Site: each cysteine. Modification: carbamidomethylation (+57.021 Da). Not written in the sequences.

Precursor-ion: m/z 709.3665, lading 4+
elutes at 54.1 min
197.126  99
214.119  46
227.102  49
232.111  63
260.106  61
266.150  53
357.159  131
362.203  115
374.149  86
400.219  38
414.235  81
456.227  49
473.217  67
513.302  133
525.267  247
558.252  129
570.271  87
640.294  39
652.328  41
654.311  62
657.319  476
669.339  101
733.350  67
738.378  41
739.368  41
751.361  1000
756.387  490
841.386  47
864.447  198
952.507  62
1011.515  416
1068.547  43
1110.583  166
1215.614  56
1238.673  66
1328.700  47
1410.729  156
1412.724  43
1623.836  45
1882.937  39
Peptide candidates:
1. NEKGEVVPVCVNVGDKVFLPEYGGTK (confidence 99%)
Mods: only the fixed ones | Molecular formula: C126H200N32O40S | Theoretical neutral mass: 2833.4320 Da | Mass error: +1.7 ppm | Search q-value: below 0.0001 | Precursor neutral mass: 2833.437 Da | Order not shown by the fragments: N1-E5, P8-V9, C10-V11, N12-V13, G14-D15, G23-K26
Interpreted peaks: 362.20 y4, 525.27 y5, 654.31 y6, 751.36 y7, 864.45 y8, 1011.52 y9, 1110.58 y10, 1238.67 y11, 1410.73 y13, 1623.84 y15, 1882.94 y17, 558.25 b5, 657.32 b6, 756.39 b7, 952.51 b9, 733.35 y7-H2O, 640.29 b6-NH3, 738.38 b7-H2O, 739.37 b7-NH3, 214.12 internal-VN, 227.10 internal-PE, 232.11 internal-VC-CO, 260.11 internal-VC, 357.16 internal-PVC, 374.15 internal-CVN, 400.22 internal-VGDK, 414.24 internal-KGEV, 456.23 internal-VPVC, 473.22 internal-VCVN, 570.27 internal-PVCVN, 669.34 internal-PVCVNV

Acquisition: organism=Schistosoma mansoni. Enzyme: trypsin.